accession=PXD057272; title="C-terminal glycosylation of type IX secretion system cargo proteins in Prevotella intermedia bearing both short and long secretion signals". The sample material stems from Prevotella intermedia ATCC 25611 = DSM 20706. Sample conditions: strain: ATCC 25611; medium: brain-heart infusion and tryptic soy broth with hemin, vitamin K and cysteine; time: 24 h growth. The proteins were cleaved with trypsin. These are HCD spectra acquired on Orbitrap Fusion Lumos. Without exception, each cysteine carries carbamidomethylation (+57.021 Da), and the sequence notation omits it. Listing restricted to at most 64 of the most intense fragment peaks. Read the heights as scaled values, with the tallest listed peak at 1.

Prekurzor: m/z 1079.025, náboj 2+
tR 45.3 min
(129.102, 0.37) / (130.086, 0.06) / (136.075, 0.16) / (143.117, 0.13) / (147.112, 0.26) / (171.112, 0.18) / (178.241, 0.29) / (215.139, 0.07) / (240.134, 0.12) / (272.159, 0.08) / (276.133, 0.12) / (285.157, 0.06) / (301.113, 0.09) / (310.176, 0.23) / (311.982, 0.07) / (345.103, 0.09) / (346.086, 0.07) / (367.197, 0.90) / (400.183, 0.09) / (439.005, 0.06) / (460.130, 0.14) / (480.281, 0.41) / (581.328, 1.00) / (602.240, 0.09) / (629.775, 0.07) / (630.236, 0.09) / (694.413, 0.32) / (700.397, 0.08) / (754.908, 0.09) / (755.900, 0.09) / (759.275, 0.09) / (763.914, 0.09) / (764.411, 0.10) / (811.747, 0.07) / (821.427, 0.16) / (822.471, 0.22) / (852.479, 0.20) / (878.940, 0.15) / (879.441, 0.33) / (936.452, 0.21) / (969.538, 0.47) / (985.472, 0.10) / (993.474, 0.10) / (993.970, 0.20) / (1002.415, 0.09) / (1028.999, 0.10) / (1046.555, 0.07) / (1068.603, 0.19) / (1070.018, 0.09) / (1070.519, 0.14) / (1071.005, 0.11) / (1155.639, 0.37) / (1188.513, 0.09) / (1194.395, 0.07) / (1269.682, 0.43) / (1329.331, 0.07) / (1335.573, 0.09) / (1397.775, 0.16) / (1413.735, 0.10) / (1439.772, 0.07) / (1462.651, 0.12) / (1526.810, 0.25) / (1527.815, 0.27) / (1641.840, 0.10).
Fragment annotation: 147.112 = y1, 310.176 = y2, 367.197 = y3, 480.281 = y4, 581.328 = y5, 694.413 = y6, 822.471 = y7, 969.538 = y8, 1068.603 = y9, 1155.639 = y10, 1269.682 = y11, 1397.775 = y12, 1526.810 = y13, 763.914 = y13^2, 1641.840 = y14, 821.427 = y14^2, 878.940 = y15^2, 936.452 = y16^2, 993.474 = y17^2, 1028.999 = y18^2, 171.112 = b2, 285.157 = b3, 400.183 = b4, 630.236 = b6, 759.275 = b7, 1462.651 = b13, 129.102 = y1-H2O, 130.086 = y1-NH3, 754.908 = y13-H2O^2, 143.117 = a2, 602.240 = a6, 1070.018 = prec-NH3^2, 215.139 = internal-IT, 272.159 = internal-TLG, 276.133 = internal-FQ, 301.113 = internal-AND, 345.103 = internal-NDD, 346.086 = internal-DDD, 460.130 = internal-NDDD, 136.075 = imm Y, 764.411 = y13^2 13C, 879.441 = y15^2 13C, 993.970 = y17^2 13C, 1070.519 = prec-NH3^2 13C, 1527.815 = y13 13C
Best match: VANDDDEKNSVFQITLGYK with an M+1 precursor, probable
Modified residues: none; Share of listed intensity explained: 83%; Cleavages seen: 18 of 18; Observed mass: 2156.035 Da (M+1 peak); Stretches of unproven order: none